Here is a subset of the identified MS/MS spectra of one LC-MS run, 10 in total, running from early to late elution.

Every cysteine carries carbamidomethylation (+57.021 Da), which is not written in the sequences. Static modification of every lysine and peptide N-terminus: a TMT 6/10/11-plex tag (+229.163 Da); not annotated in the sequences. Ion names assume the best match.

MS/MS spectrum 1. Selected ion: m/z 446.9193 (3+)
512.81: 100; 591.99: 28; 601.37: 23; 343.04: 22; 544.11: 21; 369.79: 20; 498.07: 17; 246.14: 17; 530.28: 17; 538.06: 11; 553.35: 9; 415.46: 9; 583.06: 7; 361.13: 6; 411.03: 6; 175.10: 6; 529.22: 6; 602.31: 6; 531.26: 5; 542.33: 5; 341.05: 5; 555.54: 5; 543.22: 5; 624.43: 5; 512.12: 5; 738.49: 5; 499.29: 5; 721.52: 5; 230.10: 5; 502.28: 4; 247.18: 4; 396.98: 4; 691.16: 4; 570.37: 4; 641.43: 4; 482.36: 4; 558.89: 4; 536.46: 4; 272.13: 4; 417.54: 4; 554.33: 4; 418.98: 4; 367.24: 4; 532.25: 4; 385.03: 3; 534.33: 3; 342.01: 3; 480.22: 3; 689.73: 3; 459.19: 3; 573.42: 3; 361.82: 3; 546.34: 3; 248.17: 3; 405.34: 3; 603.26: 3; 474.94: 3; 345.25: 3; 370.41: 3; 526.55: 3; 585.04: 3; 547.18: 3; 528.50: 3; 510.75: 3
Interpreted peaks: b5 (601.37) | y7^2+ (369.79) | y11^2+ (498.07) | b4 (530.28) | y5-NH3 (553.35) | y1 (175.10) | b5 M+1 (602.31) | b4 M+1 (531.26) | y7 (738.49) | y5 (570.37) | y6 (641.43) | y2 (272.13) | y5-NH3 M+1 (554.33) | b3 (459.19) | b1 (345.25)
Candidates, best first:
1. DGGAAPAAARPR (prob. 0.99)
Precursor error: -0.5 ppm | Stretches of unproven order: A8-R10

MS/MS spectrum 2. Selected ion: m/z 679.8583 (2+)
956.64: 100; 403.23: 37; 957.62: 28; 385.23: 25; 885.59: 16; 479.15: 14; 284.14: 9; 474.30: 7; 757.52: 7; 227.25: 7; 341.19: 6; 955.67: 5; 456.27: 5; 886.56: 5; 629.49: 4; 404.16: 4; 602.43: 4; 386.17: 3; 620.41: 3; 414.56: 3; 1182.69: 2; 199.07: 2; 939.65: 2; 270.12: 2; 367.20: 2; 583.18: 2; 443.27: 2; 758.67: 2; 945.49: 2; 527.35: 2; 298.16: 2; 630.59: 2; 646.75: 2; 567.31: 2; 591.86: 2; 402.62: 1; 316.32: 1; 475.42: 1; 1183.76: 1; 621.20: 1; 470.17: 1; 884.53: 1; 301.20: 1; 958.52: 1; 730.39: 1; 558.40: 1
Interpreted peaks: b8 (956.64) | y4 (403.23) | b8 M+1 (957.62) | y4-H2O (385.23) | b7 (885.59) | y5 (474.30) | b6 (757.52) | y5-H2O (456.27) | b7 M+1 (886.56) | b5 (629.49) | y4 M+1 (404.16) | y6 (602.43) | y4-H2O M+1 (386.17) | b2 (414.56) | b10 (1182.69) | b8-NH3 (939.65) | b6 M+1 (758.67) | b5 M+1 (630.59) | y5 M+1 (475.42) | b10 M+1 (1183.76)
Candidates, best first:
1. AISGAQQAPEGT (prob. 0.99)
Precursor error: -1.5 ppm | Stretches of unproven order: A1-I2, S3-A5, P9-E10, G11-T12

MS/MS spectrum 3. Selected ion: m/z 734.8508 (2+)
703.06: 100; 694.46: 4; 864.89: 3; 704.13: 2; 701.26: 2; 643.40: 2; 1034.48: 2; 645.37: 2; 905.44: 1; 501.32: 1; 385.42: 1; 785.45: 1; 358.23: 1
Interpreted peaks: b7 (1034.48) | b4 (645.37) | b6 (905.44) | b1 (358.23)
Candidates, best first:
1. QASEMEELM[Oxidation]R (prob. 0.90)
Precursor error: -2.0 ppm | Stretches of unproven order: A2-E4, M5-E6, L8-R10

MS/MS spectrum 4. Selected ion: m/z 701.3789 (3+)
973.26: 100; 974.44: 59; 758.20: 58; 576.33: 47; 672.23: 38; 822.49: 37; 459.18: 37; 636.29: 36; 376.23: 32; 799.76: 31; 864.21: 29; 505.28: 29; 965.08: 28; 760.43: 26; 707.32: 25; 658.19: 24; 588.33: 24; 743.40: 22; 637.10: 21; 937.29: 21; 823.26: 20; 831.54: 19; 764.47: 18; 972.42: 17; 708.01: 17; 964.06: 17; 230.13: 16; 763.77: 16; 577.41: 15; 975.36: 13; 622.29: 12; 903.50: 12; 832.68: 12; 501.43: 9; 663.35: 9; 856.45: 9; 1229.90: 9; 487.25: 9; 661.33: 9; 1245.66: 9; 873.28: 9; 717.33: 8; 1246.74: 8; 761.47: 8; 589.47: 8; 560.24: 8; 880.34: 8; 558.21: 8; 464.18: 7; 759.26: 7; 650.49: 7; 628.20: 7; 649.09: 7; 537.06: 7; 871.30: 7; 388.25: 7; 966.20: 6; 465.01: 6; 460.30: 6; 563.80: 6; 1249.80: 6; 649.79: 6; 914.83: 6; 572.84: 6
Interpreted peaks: y12^2+ (758.20) | y3 (576.33) | b10^2+ (672.23) | y13^2+ (822.49) | b2 (459.18) | b9^2+ (636.29) | y1 (376.23) | b13^2+ (799.76) | b14^2+ (864.21) | y2 (505.28) | y5 (760.43) | b11^2+ (707.32) | b3 (588.33) | y5-NH3 (743.40) | y6 (831.54) | b2^2+ (230.13) | b12^2+ (763.77) | y3 M+1 (577.41) | y6 M+1 (832.68) | b5-NH3 (856.45) | y2-H2O (487.25) | b5 (873.28) | b4 (717.33) | y5 M+1 (761.47) | b3 M+1 (589.47) | a3 (560.24) | y3-H2O (558.21) | b2 M+1 (460.30)
Candidates, best first:
1. NDEERAQAQAALAEK (prob. 0.99)
Precursor error: -1.0 ppm | Stretches of unproven order: N1-D2, A6-Q9

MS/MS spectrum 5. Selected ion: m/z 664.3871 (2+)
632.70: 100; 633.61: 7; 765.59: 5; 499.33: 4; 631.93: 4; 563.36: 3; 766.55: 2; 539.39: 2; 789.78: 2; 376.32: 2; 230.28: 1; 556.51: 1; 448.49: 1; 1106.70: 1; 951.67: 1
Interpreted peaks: y4 (765.59) | b3 (563.36) | y4 M+1 (766.55) | y2 (539.39) | y1 (376.32) | y6 (951.67)
Candidates, best first:
1. M[Oxidation]ADILYK (prob. 0.90)
Precursor error: -2.0 ppm | Stretches of unproven order: A2-D3

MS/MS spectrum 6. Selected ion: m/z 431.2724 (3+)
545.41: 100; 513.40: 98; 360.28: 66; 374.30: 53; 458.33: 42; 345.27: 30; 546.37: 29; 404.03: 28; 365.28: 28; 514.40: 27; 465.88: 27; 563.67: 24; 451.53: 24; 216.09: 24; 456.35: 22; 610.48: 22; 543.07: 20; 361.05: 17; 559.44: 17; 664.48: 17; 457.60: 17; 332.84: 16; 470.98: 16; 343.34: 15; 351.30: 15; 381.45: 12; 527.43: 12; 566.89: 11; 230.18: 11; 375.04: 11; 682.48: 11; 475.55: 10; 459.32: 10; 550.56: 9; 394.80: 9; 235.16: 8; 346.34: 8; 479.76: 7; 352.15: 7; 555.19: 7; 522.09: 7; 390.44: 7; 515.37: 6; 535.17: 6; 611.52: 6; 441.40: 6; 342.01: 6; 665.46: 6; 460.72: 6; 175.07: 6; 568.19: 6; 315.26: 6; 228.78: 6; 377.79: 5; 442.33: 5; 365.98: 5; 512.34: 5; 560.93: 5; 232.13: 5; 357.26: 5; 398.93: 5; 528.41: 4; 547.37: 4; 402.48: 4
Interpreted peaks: y5 (545.41) | b3 (513.40) | b5^2+ (374.30) | y4 (458.33) | y3 (345.27) | y5 M+1 (546.37) | b5-H2O^2+ (365.28) | b3 M+1 (514.40) | b2 (456.35) | b4 (610.48) | b9^2+ (559.44) | b1 (343.34) | y6 (682.48) | y9^2+ (475.55) | y4 M+1 (459.32) | b9-H2O^2+ (550.56) | y7^2+ (390.44) | b4 M+1 (611.52) | y1 (175.07) | a1 (315.26) | y2 (232.13)
Candidates, best first:
1. LIGPHSIIGR (prob. 0.99)
Precursor error: -1.6 ppm | Stretches of unproven order: none

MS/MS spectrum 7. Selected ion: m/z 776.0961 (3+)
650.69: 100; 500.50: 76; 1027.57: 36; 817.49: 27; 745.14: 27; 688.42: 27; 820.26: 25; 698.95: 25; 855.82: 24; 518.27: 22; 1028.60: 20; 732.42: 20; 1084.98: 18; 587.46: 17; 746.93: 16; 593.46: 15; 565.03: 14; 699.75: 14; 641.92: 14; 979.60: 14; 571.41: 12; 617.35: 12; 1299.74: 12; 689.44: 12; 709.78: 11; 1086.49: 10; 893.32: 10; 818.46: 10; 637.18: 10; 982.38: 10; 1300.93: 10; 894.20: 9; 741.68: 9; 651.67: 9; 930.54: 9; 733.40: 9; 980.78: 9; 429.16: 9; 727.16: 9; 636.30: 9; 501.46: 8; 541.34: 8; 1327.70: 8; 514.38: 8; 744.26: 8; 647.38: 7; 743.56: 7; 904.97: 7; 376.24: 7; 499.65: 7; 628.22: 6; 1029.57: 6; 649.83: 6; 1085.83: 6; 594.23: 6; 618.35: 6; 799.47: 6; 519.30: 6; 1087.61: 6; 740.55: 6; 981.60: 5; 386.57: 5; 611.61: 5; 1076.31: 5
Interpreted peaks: b8^2+ (650.69) | b5^2+ (500.50) | y10 (1027.57) | y8 (817.49) | y7 (688.42) | b11^2+ (820.26) | b9^2+ (698.95) | b12^2+ (855.82) | y5 (518.27) | y10 M+1 (1028.60) | b1 (587.46) | b7^2+ (593.46) | b6^2+ (565.03) | y11^2+ (571.41) | y6 (617.35) | b8 (1299.74) | y7 M+1 (689.44) | y8 M+1 (818.46) | b8 M+1 (1300.93) | y9 (930.54) | y13 (1327.70) | y10^2+ (514.38) | a3 (743.56) | b13^2+ (904.97) | y6 M+1 (618.35) | y8-H2O (799.47) | y5 M+1 (519.30)
Candidates, best first:
1. KPSLDEGNPLEAVGQSAR (prob. 0.99)
Precursor error: -1.3 ppm | Stretches of unproven order: P2-D5, G14-R18

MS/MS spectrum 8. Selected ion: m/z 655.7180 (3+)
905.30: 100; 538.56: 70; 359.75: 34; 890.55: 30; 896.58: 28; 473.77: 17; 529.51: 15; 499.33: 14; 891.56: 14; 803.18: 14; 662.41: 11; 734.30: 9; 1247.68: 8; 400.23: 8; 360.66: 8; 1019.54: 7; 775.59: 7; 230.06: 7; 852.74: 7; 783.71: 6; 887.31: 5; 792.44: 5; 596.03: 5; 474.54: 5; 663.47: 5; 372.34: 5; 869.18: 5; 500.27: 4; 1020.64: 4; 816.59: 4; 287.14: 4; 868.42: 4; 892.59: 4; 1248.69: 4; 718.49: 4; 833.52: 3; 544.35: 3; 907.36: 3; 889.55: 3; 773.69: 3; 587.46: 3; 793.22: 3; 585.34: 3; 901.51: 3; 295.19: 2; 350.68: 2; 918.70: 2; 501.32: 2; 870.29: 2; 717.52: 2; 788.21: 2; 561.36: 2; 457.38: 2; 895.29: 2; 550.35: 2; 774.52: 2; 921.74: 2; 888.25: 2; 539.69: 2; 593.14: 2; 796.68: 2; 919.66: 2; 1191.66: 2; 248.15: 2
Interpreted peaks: y7^2+ (538.56) | y4^2+ (359.75) | b6 (890.55) | y6^2+ (473.77) | y7-H2O^2+ (529.51) | b3 (499.33) | b6 M+1 (891.56) | b10^2+ (803.18) | b4 (662.41) | y10^2+ (734.30) | b9 (1247.68) | b2 (400.23) | b7 (1019.54) | b5 (775.59) | y8^2+ (596.03) | b4 M+1 (663.47) | a2 (372.34) | b3 M+1 (500.27) | b7 M+1 (1020.64) | b1 (287.14) | b9 M+1 (1248.69) | y4 (718.49) | y5 (833.52)
Candidates, best first:
1. GIVYIDEIDKVSR (prob. 0.99)
Precursor error: -1.3 ppm | Stretches of unproven order: V11-R13

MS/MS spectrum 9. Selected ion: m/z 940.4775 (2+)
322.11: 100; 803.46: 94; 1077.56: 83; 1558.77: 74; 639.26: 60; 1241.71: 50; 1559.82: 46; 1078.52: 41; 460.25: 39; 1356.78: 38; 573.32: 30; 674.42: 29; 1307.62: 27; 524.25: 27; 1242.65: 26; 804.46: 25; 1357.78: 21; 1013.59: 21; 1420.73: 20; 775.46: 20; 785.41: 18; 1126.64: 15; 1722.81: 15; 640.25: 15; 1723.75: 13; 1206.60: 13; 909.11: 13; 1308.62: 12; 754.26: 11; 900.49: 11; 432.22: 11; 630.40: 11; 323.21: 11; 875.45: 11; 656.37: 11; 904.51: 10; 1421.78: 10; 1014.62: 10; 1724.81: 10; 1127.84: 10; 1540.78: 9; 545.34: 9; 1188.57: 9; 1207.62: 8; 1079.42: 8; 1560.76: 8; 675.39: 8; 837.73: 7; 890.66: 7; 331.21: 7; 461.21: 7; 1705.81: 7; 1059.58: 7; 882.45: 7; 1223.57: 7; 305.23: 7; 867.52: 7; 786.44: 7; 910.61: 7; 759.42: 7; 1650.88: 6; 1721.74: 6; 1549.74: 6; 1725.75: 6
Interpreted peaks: y2 (322.11) | b5 (803.46) | y9 (1077.56) | b12 (1558.77) | y5 (639.26) | b9 (1241.71) | b12 M+1 (1559.82) | y9 M+1 (1078.52) | b2 (460.25) | b10 (1356.78) | b3 (573.32) | b4 (674.42) | y11 (1307.62) | y4 (524.25) | b9 M+1 (1242.65) | b5 M+1 (804.46) | b10 M+1 (1357.78) | b7 (1013.59) | y12 (1420.73) | a5 or y13^2+ (775.46) | b5-H2O (785.41) | b8 (1126.64) | y5 M+1 (640.25) | y10 (1206.60) | y11 M+1 (1308.62) | y6 (754.26) | b6 (900.49) | a2 (432.22) | b4-H2O (656.37) | y12 M+1 (1421.78) | b7 M+1 (1014.62) | b8 M+1 (1127.84) | b12-H2O (1540.78) | a3 (545.34) | y10-H2O (1188.57) | y10 M+1 (1207.62) | b4 M+1 (675.39) | b1 (331.21) | b2 M+1 (461.21) | b13 (1705.81) | y9-H2O (1059.58) | b6-H2O (882.45) | b9-H2O (1223.57) | y2-NH3 (305.23) | y7 (867.52) | y13 (1549.74)
Candidates, best first:
1. TELTEPLLDDSDFR (prob. 0.99)
Precursor error: -0.5 ppm | Stretches of unproven order: S11-D12

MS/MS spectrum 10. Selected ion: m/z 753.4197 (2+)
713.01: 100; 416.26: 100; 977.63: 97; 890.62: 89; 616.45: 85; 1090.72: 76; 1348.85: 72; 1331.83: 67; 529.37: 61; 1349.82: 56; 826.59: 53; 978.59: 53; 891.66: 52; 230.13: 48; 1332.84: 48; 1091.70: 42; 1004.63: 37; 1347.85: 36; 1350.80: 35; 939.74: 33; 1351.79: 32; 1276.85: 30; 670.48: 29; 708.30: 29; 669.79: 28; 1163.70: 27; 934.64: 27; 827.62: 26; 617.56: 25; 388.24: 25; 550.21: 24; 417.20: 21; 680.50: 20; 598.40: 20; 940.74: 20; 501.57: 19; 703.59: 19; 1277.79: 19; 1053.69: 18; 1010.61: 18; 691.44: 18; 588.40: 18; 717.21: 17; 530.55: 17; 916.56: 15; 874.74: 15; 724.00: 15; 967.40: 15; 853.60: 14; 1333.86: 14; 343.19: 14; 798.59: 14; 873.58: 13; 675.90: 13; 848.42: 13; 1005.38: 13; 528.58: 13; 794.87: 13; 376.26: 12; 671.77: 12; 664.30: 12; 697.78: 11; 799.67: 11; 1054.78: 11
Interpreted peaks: b1 (416.26) | y8 (977.63) | y7 (890.62) | b3 (616.45) | y9 (1090.72) | b9 (1331.83) | b2 (529.37) | b5 (826.59) | y8 M+1 (978.59) | y7 M+1 (891.66) | b9 M+1 (1332.84) | y9 M+1 (1091.70) | b6 (939.74) | b5 M+1 (827.62) | b3 M+1 (617.56) | a1 or y6-H2O^2+ (388.24) | b1 M+1 (417.20) | y5 (680.50) | b3-H2O (598.40) | b6 M+1 (940.74) | a2 (501.57) | b7 (1053.69) | a3 (588.40) | b2 M+1 (530.55) | a5 (798.59) | y7-NH3 (873.58) | b7 M+1 (1054.78)
Candidates, best first:
1. WLSPILNYDR (prob. 0.99)
Precursor error: +0.5 ppm | Stretches of unproven order: P4-I5, Y8-D9

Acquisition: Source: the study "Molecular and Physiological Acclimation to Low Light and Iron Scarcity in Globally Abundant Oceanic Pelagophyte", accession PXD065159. The sample material stems from Pelagomonas calceolata. Experimental condition: strain: CCMP1756; material: cells; medium: Aquil synthetic seawater; mixed conditions: iron replete, deplete and resupply at high and low light, day and night, plus pooled reference; fraction: 10. The proteins had been digested by trypsin. Spectra were recorded on LTQ Orbitrap Velos using CID fragmentation. Low-resolution MS/MS; allow 0.5 m/z on fragment masses.